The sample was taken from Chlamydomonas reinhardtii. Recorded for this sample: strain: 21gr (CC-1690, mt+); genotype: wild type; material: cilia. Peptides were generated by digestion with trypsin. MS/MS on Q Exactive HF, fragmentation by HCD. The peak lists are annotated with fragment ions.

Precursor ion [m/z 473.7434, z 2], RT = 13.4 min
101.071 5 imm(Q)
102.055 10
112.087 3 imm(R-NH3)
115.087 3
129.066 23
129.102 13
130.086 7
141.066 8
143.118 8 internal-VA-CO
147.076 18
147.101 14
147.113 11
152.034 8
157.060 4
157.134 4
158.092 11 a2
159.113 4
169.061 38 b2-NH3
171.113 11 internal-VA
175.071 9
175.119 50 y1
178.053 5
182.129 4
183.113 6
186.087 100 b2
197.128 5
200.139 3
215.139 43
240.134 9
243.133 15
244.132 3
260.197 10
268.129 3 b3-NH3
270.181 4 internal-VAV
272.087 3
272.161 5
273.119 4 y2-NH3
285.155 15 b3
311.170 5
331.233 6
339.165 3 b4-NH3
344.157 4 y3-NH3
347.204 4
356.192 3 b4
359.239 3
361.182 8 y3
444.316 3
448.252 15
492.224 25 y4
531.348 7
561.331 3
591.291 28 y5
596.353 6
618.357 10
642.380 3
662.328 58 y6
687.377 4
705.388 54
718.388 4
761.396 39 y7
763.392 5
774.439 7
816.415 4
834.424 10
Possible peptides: {"GQVAVMADR": 0.99}
PTMs: none | Molecular formula: C38H67N13O13S | Theoretical neutral mass: 945.4702 Da | Matched intensity: 51% | Bond coverage: 6 of 8 | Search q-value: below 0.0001 | From protein: Uncharacterized protein (CHLRE_03g161550v5, A8IFZ1) | Position in protein: 259-267 | Protein's organism: Chlamydomonas reinhardtii | Measured neutral mass: 945.472 Da | Order not fixed by the main ion series: G1-Q2, A7-D8